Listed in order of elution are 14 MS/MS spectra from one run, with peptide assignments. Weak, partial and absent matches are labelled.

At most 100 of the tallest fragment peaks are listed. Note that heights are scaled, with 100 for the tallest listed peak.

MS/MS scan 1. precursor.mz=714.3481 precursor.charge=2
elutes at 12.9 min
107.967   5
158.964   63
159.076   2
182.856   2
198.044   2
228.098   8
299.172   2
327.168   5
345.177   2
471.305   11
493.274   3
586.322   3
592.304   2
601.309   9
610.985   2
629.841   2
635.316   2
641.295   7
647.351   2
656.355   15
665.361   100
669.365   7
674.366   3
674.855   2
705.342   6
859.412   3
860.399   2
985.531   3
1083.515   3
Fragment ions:
  471.305 y4
  1083.515 y9
  635.316 y11 2+ +SV
  159.076 b2 +AS
  345.177 b4 +SV
  641.295 b12 2+
  669.365 y6-H3PO4
  985.531 y9-H3PO4
  493.274 y9-H3PO4 2+
  586.322 y11-H3PO4 2+
  629.841 y12-H3PO4 2+
  228.098 b3-H2O
  327.168 b4-H2O
  859.412 b9-H3PO4
  592.304 b12-H3PO4 2+
  665.361 p-H3PO4 2+
  705.342 p-H2O 2+
Likeliest peptide: ASSVSTKES(ph)PARK [probable]; or ASSVS(ph)TKESPARK [outside chance]
The site of the modification is ambiguous.
Calculated monoisotopic mass: 1426.6817 Da | Measured neutral mass: 1426.682 Da

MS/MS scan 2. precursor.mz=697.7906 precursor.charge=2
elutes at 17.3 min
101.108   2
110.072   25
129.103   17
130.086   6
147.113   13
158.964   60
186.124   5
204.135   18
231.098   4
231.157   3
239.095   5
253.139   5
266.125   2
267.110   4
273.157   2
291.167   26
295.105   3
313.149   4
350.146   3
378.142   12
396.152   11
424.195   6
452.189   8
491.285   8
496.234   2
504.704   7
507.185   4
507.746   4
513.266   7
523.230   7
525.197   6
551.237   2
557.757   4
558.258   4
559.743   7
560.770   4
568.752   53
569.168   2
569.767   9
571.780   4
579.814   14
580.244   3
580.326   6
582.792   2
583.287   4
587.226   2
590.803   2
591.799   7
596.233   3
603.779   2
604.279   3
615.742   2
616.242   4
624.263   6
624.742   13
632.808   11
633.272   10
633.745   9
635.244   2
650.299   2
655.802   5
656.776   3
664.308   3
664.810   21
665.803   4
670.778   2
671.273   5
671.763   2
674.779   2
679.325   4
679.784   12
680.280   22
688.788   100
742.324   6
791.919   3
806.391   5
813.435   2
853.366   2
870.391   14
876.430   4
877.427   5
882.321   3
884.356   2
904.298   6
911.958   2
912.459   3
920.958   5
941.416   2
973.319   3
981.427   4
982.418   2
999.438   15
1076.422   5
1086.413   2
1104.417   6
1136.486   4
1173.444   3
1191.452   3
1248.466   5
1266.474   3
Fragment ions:
  147.113 y1 +K
  204.135 y2 +G
  291.167 y3 +S
  491.285 y5 +SI
  742.324 y7 +ND(na)
  870.391 y8 +Q
  999.438 y9 +E
  1136.486 y10 +H
  568.752 y10 2+
  633.272 y11 2+ +E
  396.152 b3 +EEH
  525.197 b4 +E
  904.298 b7 +QND(na)
  1104.417 b9 +SI
  1191.452 b10 +S
  596.233 b10 2+
  1248.466 b11 +G
  624.742 b11 2+
  129.103 y1-H2O
  130.086 y1-NH3
  186.124 y2-H2O
  273.157 y3-H2O
  853.366 y8-NH3
  981.427 y9-H2O
  982.418 y9-NH3
  559.743 y10-H2O 2+
  624.263 y11-H2O 2+
  378.142 b3-H2O
  507.185 b4-H2O
  635.244 b5-H2O
  973.319 b8-H2O
  1086.413 b9-H2O
  1173.444 b10-H2O
  587.226 b10-H2O 2+
  615.742 b11-H2O 2+
  231.098 a2
  1076.422 a9
  688.788 p-H2O 2+
  267.110 internal-EH
  101.108 Imm-K
  110.072 Imm-H
Likeliest peptide: EEHEQNDSISGK, carrying a sodium ion in place of a proton (+21.982 Da) at an undetermined site [probable]
Measured neutral mass: 1393.567 Da

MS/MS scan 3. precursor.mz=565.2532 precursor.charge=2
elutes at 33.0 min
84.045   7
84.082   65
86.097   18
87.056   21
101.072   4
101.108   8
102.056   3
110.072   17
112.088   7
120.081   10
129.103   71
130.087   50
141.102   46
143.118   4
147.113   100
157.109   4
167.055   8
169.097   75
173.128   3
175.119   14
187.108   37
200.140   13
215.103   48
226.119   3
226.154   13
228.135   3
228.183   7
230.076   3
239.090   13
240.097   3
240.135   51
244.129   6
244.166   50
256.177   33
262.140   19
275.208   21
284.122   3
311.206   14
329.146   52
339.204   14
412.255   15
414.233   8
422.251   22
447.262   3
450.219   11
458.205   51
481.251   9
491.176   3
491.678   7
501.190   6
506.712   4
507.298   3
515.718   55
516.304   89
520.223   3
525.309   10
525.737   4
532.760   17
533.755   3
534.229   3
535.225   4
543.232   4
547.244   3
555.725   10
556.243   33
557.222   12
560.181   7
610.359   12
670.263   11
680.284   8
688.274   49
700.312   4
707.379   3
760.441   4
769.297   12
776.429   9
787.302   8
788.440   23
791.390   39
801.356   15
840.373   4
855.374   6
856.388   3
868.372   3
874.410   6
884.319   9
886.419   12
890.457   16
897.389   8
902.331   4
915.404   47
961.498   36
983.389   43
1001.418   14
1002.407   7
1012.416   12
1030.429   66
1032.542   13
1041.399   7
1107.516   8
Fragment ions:
  147.113 y1 +K
  262.140 y2 +D
  450.219 y4 +ST
  688.274 y6 +SE(na)
  801.356 y7 +I
  915.404 y8 +N
  458.205 y8 2+
  1030.429 y9 +D
  515.718 y9 2+
  215.103 b2 +VD
  329.146 b3 +N
  680.284 b6 +ISE(na)
  868.372 b8 +ST
  983.389 b9 +D
  129.103 y1-H2O
  130.087 y1-NH3
  244.129 y2-H2O
  670.263 y6-H2O
  897.389 y8-H2O
  1012.416 y9-H2O
  506.712 y9-H2O 2+
  187.108 a2
  840.373 a8
  556.243 p-H2O 2+
  84.082 Imm-K-NH3
  86.097 Imm-L/I
  87.056 Imm-N
  101.108 Imm-K
Likeliest peptide: VDNISESTDK + a sodium ion in place of a proton (+21.982 Da) (site open) [probable]
Measured neutral mass: 1128.492 Da

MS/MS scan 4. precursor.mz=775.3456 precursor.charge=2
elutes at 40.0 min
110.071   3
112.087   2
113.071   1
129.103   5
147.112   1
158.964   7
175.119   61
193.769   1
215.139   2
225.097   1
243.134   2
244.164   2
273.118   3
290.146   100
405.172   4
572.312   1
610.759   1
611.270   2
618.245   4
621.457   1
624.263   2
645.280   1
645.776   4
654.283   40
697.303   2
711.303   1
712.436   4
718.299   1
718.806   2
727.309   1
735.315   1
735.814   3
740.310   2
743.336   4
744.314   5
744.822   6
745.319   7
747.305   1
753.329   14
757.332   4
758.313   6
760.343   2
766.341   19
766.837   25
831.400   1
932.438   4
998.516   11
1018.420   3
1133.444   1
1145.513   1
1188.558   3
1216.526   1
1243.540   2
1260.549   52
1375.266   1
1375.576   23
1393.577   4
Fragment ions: none
Likeliest peptide: unknown
Measured neutral mass: 1548.677 Da

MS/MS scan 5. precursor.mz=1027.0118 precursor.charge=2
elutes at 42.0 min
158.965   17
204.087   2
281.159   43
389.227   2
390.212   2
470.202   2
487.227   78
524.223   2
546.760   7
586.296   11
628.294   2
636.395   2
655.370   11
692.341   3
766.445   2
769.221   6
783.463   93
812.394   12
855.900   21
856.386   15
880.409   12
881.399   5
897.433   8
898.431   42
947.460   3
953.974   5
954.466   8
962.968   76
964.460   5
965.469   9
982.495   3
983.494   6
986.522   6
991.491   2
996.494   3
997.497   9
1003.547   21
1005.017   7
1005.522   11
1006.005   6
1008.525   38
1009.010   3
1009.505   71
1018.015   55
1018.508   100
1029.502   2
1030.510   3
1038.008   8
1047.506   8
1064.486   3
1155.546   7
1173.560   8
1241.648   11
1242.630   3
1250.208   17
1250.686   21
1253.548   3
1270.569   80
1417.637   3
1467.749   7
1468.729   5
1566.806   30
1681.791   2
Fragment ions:
  636.395 y5
  783.463 y6 +F
  1241.648 y10
  1467.749 y12 +PE
  1566.806 y13 +V
  487.227 b4
  586.296 b5 +V
  812.394 b7 +PE
  1155.546 b10 +SQQ
  1270.569 b11 +N(deam)
  1417.637 b12 +F
  855.900 b14 2+ +HR
  953.974 b16 2+ +PV
  766.445 y6-NH3
  470.202 b4-NH3
  1253.548 b11-NH3
  1018.015 p-H2O 2+
  1018.508 p-NH3 2+
Likeliest peptide: RNTDVPESQQN(deam)FHRPVK [secure]
Calculated monoisotopic mass: 2052.0137 Da | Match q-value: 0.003 | Measured neutral mass: 2052.009 Da

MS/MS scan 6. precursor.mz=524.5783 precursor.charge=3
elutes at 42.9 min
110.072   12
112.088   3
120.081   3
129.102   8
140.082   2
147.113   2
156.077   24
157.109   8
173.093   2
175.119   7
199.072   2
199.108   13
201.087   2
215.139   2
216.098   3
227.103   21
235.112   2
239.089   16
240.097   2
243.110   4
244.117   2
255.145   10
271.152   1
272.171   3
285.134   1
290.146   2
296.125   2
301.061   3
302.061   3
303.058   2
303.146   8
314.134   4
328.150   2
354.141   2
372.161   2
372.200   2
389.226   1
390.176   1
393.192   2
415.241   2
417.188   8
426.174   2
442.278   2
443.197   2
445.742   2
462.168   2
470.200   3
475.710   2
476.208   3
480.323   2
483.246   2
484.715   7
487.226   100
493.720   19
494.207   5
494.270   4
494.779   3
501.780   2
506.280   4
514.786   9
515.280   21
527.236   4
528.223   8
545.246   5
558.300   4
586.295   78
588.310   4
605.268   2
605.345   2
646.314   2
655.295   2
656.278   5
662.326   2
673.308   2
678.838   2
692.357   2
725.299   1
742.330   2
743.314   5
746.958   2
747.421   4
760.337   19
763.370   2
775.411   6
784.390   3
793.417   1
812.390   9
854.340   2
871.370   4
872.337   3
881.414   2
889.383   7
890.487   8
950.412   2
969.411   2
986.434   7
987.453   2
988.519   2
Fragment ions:
  156.077 y1 +H
  303.146 y2 +F
  417.188 y3 +N
  545.246 y4 +Q
  673.308 y5 +Q
  760.337 y6 +S
  889.383 y7 +E
  986.434 y8 +P
  493.720 y8 2+
  271.152 b2 +RN
  372.200 b3 +T
  487.226 b4 +D
  244.117 b4 2+
  586.295 b5 +V
  812.390 b7 +PE
  285.134 y2-H2O
  527.236 y4-H2O
  528.223 y4-NH3
  656.278 y5-NH3
  742.330 y6-H2O
  743.314 y6-NH3
  372.161 y6-NH3 2+
  871.370 y7-H2O
  969.411 y8-NH3
  484.715 y8-H2O 2+
  470.200 b4-NH3
  235.112 b4-H2O 2+
  881.414 b8-H2O
  558.300 a5
  784.390 a7
  199.108 internal-PE-CO
  216.098 internal-NT
  227.103 internal-PE
  243.110 internal-QN
  296.125 internal-PES-H2O
  314.134 internal-PES
  390.176 internal-QNF
  110.072 Imm-H
  112.088 Imm-R-NH3
  120.081 Imm-F
Likeliest peptide: RNTDVPESQQNFH [secure]
Calculated monoisotopic mass: 1570.7124 Da | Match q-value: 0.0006 | Measured neutral mass: 1570.713 Da

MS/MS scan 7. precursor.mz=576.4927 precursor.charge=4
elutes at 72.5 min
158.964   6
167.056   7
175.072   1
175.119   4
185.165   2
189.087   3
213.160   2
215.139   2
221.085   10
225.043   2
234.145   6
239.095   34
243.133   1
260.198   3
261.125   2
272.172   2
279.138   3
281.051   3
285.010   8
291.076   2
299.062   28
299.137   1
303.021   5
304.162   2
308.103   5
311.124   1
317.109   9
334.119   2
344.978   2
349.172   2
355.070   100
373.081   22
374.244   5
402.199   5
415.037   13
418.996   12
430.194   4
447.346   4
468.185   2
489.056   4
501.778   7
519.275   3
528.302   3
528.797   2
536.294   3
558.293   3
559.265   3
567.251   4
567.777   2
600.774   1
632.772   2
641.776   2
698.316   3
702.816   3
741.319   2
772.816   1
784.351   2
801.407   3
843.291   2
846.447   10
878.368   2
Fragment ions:
  234.145 y2 +SK
  349.172 y3 +D
  519.275 y5 +GL
  878.368 y8 +DED
  641.776 y11 2+ +EM(ox)K
  698.316 y12 2+ +L
  772.816 y13 2+ +C(mmts)
  175.072 b2 +SS
  632.772 y11-H2O 2+
  468.185 b5-H2O
  567.251 b6-H2O
  741.319 b8-H2O
Likeliest peptide: SSHSSVSSC(mmts)LEM(ox)KDEDGLDSK [probable]
Calculated monoisotopic mass: 2301.9399 Da | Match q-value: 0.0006 | Measured neutral mass: 2301.942 Da

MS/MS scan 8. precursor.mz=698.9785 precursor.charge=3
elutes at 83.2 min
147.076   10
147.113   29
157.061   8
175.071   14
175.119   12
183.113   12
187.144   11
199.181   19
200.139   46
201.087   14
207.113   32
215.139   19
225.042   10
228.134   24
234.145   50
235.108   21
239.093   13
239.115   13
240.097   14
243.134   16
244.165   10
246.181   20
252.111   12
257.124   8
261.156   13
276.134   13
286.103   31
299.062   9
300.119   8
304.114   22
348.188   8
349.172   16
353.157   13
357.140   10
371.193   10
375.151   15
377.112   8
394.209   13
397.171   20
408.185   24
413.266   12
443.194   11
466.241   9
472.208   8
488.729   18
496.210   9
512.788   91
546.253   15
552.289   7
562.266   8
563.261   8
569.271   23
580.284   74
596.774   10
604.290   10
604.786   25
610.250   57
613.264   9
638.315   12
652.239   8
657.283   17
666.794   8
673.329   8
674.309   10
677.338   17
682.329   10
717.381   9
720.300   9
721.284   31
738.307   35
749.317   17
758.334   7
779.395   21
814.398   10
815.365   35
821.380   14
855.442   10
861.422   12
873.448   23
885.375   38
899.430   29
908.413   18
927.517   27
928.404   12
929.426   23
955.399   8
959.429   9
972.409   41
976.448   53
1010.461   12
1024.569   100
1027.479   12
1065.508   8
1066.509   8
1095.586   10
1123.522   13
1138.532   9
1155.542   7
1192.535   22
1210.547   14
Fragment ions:
  147.113 y1 +K
  234.145 y2 +S
  349.172 y3 +N(deam)
  496.210 y4 +M(ox)
  610.250 y5 +N
  738.307 y6 +Q
  885.375 y7 +F
  443.194 y7 2+
  972.409 y8 +S
  228.134 b2 +NL
  466.241 b4 +TH
  580.284 b5 +N
  677.338 b6 +P
  861.422 b8 +PS
  976.448 b9 +D
  488.729 b9 2+
  1123.522 b10 +F
  562.266 b10 2+
  1210.547 b11 +S
  240.097 y4-NH3 2+
  546.253 y5-CH4SO
  674.309 y6-CH4SO
  720.300 y6-H2O
  721.284 y6-NH3
  821.380 y7-CH4SO
  908.413 y8-CH4SO
  749.317 y13-H2O 2+
  563.261 b5-NH3
  959.429 b9-NH3
  1192.535 b11-H2O
  596.774 b11-H2O 2+
  200.139 a2
  552.289 a5
  300.119 internal-PSD
  353.157 internal-THN
  377.112 internal-NM(ox)N(deam)
  397.171 internal-PPSD
Likeliest peptide: NLTHNPPSDFSFQNM(ox)N(deam)SK [probable]
Calculated monoisotopic mass: 2093.9113 Da | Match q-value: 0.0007 | Measured neutral mass: 2093.914 Da

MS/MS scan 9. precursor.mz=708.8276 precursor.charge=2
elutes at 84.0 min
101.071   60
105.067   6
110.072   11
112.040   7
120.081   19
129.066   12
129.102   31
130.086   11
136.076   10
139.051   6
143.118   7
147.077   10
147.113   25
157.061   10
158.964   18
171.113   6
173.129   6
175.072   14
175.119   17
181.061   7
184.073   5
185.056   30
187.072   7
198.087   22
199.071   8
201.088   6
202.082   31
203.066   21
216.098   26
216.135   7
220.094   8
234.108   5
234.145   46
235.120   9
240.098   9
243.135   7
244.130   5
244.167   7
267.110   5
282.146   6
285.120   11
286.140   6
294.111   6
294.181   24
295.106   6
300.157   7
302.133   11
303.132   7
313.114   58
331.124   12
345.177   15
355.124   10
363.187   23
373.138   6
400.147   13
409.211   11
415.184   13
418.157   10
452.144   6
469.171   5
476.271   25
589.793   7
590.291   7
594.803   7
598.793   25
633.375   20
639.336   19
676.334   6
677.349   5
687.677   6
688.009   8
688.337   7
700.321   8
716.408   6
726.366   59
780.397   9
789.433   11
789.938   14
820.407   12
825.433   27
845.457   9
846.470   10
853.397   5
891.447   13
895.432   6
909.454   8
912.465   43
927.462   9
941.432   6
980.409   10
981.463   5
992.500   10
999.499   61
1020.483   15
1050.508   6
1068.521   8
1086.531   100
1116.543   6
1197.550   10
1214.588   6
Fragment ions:
  147.113 y1 +K
  234.145 y2 +S
  363.187 y3 +E
  476.271 y4 +L
  639.336 y5 +Y
  726.366 y6 +S
  825.433 y7 +V
  912.465 y8 +S
  999.499 y9 +S
  1086.531 y10 +S
  1214.588 y11 +Q
  203.066 b2 +N(deam)S
  331.124 b3 +Q
  418.157 b4 +S
  129.102 y1-H2O
  130.086 y1-NH3
  216.135 y2-H2O
  345.177 y3-H2O
  895.432 y8-NH3
  1068.521 y10-H2O
  598.793 y11-H2O 2+
  185.056 b2-H2O
  313.114 b3-H2O
  400.147 b4-H2O
  175.072 a2
  303.132 a3
  700.321 p-NH3 2+
  198.087 internal-SQ-H2O
  216.098 internal-SQ
  243.135 internal-LE
  101.071 Imm-Q
  136.076 Imm-Y
Likeliest peptide: N(deam)SQSSSVSYLESK [probable]
Calculated monoisotopic mass: 1415.6416 Da | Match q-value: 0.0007 | Measured neutral mass: 1415.641 Da

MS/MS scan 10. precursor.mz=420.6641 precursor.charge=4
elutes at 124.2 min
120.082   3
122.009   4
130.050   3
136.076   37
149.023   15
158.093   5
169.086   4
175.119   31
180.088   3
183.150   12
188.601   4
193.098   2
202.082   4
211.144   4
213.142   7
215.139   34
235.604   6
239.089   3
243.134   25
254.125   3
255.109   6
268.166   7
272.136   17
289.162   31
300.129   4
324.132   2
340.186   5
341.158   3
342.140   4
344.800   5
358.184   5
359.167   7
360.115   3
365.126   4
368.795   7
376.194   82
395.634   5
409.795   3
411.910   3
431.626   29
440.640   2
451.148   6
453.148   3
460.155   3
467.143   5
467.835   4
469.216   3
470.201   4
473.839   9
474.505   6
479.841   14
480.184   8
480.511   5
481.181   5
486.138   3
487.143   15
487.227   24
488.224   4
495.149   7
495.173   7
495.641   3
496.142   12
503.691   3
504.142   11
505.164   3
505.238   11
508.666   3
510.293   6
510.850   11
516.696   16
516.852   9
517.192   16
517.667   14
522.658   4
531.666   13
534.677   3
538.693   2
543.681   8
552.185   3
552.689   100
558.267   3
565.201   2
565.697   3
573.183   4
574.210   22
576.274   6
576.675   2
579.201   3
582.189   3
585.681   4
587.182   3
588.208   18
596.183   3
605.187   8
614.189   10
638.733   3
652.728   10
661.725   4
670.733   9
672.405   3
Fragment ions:
  175.119 y1 +R
  289.162 y2 +N
  376.194 y3 +S
  188.601 y3 2+
  505.238 y4 +E
  576.274 y5 +A
  365.126 y6 2+ +D(ca)
  504.142 y8 2+ +C(mmts)E
  585.681 y9 2+ +Y
  614.189 y10 2+ +G
  670.733 y11 2+ +L
  243.134 b2 +IE
  340.186 b3 +P
  510.293 b5 +LG
  158.093 y1-NH3
  272.136 y2-NH3
  358.184 y3-H2O
  359.167 y3-NH3
  180.088 y3-NH3 2+
  487.227 y4-H2O
  558.267 y5-H2O
  576.675 y9-H2O 2+
  605.187 y10-H2O 2+
  661.725 y11-H2O 2+
  215.139 a2
  183.150 internal-PL-CO
  202.082 internal-SN
  211.144 internal-PL
  268.166 internal-PLG
  136.076 Imm-Y
Likeliest peptide: IEPLGYC(mmts)EDAESNR plus a calcium ion in place of two protons (+37.947 Da), site not determined [probable]
Measured neutral mass: 1678.627 Da

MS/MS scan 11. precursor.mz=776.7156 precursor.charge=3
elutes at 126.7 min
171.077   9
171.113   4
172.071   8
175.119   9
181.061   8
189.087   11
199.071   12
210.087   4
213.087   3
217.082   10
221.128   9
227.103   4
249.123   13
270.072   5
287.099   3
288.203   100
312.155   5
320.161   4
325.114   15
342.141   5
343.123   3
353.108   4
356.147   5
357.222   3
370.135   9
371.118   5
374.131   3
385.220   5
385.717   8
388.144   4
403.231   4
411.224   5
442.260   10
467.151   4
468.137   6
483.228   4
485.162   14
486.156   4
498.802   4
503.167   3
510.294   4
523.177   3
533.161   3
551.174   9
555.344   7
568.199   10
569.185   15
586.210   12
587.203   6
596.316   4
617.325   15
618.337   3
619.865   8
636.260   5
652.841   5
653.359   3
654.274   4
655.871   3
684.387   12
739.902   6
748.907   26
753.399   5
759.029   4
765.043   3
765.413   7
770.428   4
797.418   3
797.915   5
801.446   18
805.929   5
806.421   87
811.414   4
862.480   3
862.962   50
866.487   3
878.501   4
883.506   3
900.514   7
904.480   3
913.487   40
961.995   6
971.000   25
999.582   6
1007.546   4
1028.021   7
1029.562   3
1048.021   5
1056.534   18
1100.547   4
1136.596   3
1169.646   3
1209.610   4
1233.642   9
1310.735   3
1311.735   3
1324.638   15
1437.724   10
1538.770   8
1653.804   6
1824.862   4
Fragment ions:
  175.119 y1 +R
  288.203 y2 +L
  403.231 y3 +N(deam)
  770.428 y6 +PNR
  385.717 y6 2+
  883.506 y7 +L
  442.260 y7 2+
  498.802 y8 2+ +I
  555.344 y9 2+ +L
  619.865 y10 2+ +E
  684.387 y11 2+ +E
  748.907 y12 2+ +E
  806.421 y13 2+ +D
  862.962 y14 2+ +I
  913.487 y15 2+ +T
  971.000 y16 2+ +D
  1028.021 y17 2+ +N
  1056.534 y18 2+ +G
  217.082 b2 +ES
  388.144 b4 +GN
  385.220 y3-H2O
  753.399 y6-NH3
  866.487 y7-NH3
  739.902 y12-H2O 2+
  797.418 y13-H2O 2+
  904.480 y15-H2O 2+
  961.995 y16-H2O 2+
  1048.021 y18-NH3 2+
  199.071 b2-H2O
  370.135 b4-H2O
  371.118 b4-NH3
  485.162 b5-H2O
  586.210 b6-H2O
  189.087 a2
  172.071 internal-GN
  287.099 internal-GND
  374.131 internal-SGND
  483.228 internal-PNRN(deam)
  596.316 internal-PNRN(deam)L
  797.915 y13-H2O 2+ M+1
Likeliest peptide: ESGNDTIDEEELILPNRN(deam)LR [secure]
Calculated monoisotopic mass: 2327.1241 Da | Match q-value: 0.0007 | Measured neutral mass: 2327.125 Da

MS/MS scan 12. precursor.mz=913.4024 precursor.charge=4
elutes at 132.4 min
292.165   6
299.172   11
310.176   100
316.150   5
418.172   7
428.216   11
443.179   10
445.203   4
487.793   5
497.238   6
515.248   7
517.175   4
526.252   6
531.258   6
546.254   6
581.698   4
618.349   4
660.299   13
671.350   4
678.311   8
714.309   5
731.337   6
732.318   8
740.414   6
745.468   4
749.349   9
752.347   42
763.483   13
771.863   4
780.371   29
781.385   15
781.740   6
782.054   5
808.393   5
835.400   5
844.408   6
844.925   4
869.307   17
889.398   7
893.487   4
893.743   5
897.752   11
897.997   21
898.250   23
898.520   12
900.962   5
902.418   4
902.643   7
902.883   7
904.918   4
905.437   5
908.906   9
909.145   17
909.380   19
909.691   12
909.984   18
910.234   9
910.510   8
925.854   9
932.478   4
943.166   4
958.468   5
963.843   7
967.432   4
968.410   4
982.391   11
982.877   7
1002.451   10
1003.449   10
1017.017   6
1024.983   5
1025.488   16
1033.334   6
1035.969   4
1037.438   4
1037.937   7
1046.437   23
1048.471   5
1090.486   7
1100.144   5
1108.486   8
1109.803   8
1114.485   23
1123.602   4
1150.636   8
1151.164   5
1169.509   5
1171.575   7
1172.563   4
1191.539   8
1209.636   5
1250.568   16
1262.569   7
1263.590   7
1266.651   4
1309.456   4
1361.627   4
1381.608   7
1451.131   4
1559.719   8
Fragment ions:
  310.176 y2 +YK
  526.252 y4 +TD
  752.347 y6 +PE
  889.398 y7 +H
  445.203 y7 2+
  1003.449 y8 +N
  1090.486 y9 +S
  1191.539 y10 +T
  1262.569 y11 +A
  1361.627 y12 +V
  1559.719 y14 +PT
  780.371 y14 2+
  844.408 y15 2+ +K
  900.962 y16 2+ +L
  1171.575 y21 2+
  781.385 y21 3+
  316.150 b3 +SID
  1033.334 b9
  1309.456 b11 +EF
  1046.437 b18 2+
  1381.608 b25 2+
  1114.485 b30 3+
  292.165 y2-H2O
  771.863 y14-NH3 2+
  835.400 y15-H2O 2+
  1451.131 y25-NH3 2+
  1037.438 b18-H2O 2+
  1037.937 b18-NH3 2+
  908.906 p-H2O 4+
  909.145 p-NH3 4+
  443.179 internal-PETD
Likeliest peptide: SIDDTSNFDEFPESDILKPTVATSNHPETDYK with a calcium ion in place of two protons (+37.947 Da); the site is not settled [uncertain]
Measured neutral mass: 3649.580 Da

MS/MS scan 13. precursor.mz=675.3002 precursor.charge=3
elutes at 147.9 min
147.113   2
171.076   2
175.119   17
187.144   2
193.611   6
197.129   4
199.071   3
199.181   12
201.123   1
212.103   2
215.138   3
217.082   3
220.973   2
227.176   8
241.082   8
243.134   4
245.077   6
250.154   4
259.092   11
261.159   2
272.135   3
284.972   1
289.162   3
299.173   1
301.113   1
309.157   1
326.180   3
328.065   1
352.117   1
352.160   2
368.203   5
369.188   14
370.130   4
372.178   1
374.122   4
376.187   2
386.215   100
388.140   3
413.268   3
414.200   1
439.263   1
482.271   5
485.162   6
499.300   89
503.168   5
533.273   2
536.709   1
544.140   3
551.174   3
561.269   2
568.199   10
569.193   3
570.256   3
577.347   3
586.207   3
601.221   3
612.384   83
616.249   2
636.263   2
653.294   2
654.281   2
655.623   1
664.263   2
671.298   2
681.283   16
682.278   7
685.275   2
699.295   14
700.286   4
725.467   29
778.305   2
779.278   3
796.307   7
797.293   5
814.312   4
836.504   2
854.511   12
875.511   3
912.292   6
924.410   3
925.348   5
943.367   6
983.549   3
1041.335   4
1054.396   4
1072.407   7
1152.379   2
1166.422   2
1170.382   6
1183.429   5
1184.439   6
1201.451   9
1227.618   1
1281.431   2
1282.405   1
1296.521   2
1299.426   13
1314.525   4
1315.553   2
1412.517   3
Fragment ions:
  175.119 y1 +R
  289.162 y2 +N
  386.215 y3 +P
  193.611 y3 2+
  499.300 y4 +L
  250.154 y4 2+
  612.384 y5 +I
  725.467 y6 +L
  854.511 y7 +E
  983.549 y8 +E
  1227.618 y10 +DE
  217.082 b2 +ES
  503.168 b5 +GND
  912.292 b8 +T(ph)ID
  1041.335 b9 +E
  1170.382 b10 +E
  1299.426 b11 +E
  1412.517 b12 +L
  272.135 y2-NH3
  368.203 y3-H2O
  369.188 y3-NH3
  482.271 y4-NH3
  836.504 y7-H2O
  199.071 b2-H2O
  485.162 b5-H2O
  586.207 b6-H3PO4
  699.295 b7-H3PO4
  943.367 b9-H3PO4
  1072.407 b10-H3PO4
  1152.379 b10-H2O
  1201.451 b11-H3PO4
  1282.405 b11-NH3
  1314.525 b12-H3PO4
  199.181 internal-LI-CO
  212.103 internal-PN
  215.138 internal-EL-CO
  227.176 internal-LI
  241.082 internal-EE-H2O
  243.134 internal-EL
  245.077 internal-DE
  259.092 internal-EE
  372.178 internal-EEL
  374.122 internal-DEE
Likeliest peptide: ESGNDT(ph)IDEEELILPNR [probable]
Calculated monoisotopic mass: 2022.8783 Da | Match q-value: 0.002 | Measured neutral mass: 2022.879 Da

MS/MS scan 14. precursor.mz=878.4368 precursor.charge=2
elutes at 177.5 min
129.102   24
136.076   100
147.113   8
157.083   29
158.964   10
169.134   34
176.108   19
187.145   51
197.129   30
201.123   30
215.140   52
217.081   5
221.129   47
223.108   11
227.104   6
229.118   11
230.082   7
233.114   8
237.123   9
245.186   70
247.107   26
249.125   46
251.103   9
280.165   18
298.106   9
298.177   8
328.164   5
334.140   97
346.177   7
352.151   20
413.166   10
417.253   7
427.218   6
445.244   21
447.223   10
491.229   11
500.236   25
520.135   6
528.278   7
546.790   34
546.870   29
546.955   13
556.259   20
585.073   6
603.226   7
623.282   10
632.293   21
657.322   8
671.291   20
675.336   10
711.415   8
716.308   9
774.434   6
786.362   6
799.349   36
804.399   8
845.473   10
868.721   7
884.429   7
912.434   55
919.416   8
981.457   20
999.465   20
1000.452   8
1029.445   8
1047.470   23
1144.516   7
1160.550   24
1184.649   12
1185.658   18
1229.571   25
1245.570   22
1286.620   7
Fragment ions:
  245.186 y2 +LL
  249.125 b2 +FT
  346.177 b3 +P
  445.244 b4 +V
  675.336 b6 +TE
  919.416 b8 +ED
  1047.470 b9 +Q
  1160.550 b10 +I
  328.164 b3-H2O
  528.278 b5-H2O
  657.322 b6-H2O
  786.362 b7-H2O
  1029.445 b9-H2O
  1229.571 b11-H2O
  221.129 a2
  417.253 a4
  280.165 internal-TPV-H2O
  298.177 internal-TPV
  334.140 internal-SYT-H2O
  352.151 internal-SYT
  427.218 internal-PVTE
  556.259 internal-PVTEE
  671.291 internal-PVTEED
  136.076 Imm-Y
Likeliest peptide: FTPVTEEDQISYTLL [secure]
Calculated monoisotopic mass: 1754.8614 Da | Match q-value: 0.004 | Measured neutral mass: 1754.859 Da

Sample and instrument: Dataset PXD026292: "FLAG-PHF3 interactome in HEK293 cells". Sample from Homo sapiens. The study identifies PHF3 as a reader of the phosphorylated RNA polymerase II C-terminal domain and a regulator of transcription and mRNA stability. This dataset maps the PHF3 interactome: FLAG-tagged PHF3 was transiently expressed in HEK293T cells and immunoprecipitated with anti-FLAG beads, with empty-vector immunoprecipitations as controls, across several independent experiments. Experimental condition: strain: HEK293T; material: cells (anti-FLAG immunoprecipitate); time: 48 h after transfection. The digesting enzyme was trypsin. Setup: Q Exactive, HCD.